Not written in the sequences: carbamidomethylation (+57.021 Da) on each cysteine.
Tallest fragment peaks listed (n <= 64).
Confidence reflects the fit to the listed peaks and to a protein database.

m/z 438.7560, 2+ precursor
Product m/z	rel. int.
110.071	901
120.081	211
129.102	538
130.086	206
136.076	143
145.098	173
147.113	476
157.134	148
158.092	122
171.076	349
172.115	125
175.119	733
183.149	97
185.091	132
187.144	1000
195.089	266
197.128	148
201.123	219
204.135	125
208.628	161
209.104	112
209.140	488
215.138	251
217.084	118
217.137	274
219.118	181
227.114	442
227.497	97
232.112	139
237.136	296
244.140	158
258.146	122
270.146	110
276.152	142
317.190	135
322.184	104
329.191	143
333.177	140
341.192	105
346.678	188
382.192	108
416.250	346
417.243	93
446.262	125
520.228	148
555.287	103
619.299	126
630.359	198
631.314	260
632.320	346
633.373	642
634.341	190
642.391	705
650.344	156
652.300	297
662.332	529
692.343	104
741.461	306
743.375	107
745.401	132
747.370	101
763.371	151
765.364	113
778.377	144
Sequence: SRPLTFR 95%
Theoretical neutral mass: 875.4977 Da | Cleavages seen: 4 of 6 | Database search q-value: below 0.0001
Assignments: 120.081: imm F; 158.092: y1-NH3; 175.119: y1; 227.114: b2-NH3; 244.140: b2; 317.190: y5^2; 322.184: y2; 341.192: b3; 633.373: y5

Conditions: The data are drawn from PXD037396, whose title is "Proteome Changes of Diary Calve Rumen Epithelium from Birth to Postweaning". The sample was taken from Bos taurus. Conditions of this sample: strain: Holstein; material: rumen epithelium. For digestion, trypsin was used. Mass spectrometer: Q Exactive HF. Fragmentation method: HCD.